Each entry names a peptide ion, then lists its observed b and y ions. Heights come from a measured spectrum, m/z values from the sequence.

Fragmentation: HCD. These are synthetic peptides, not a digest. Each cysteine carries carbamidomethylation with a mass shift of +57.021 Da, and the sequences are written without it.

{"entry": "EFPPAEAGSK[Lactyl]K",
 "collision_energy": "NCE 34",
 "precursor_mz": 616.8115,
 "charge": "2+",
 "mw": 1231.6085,
 "mass_to_charge": [147.113,277.118,347.229,430.230,478.756,491.282,562.320,691.362,762.399,859.452,956.505],
 "intensity": [34,7,8,38,100,9,10,11,11,42,21],
 "label": ["y1","b2","y2","y8++","y9++","y4","y5","y6","y7","y8","y9"]}

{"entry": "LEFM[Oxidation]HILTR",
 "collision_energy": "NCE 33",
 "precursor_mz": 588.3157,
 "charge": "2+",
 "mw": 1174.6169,
 "mass_to_charge": [175.119,243.134,276.167,320.200,389.251,390.202,393.718,467.252,502.335,531.774,537.238,639.394,674.297,786.429,787.381,900.465,933.497,1062.540],
 "intensity": [36,67,20,35,52,15,19,47,61,15,3,100,10,21,4,2,37,10],
 "label": ["y1","b2","y2","y5++","y3","b3","y6++","y7++","y4","y8++","b4","y5","b5","y6","b6","b7","y7","y8"]}

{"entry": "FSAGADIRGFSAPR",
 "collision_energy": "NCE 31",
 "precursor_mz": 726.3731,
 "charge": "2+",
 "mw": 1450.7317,
 "mass_to_charge": [175.119,235.108,272.172,343.209,363.166,430.241,434.203,438.222,509.775,577.309,662.314,818.416,1018.543,1022.505],
 "intensity": [54,10,93,76,7,90,1,1,4,100,27,16,23,78],
 "label": ["y1","b2","y2","y3","b4","y4","b5","b9++","y9++","y5","b7","b8","y9","b10"]}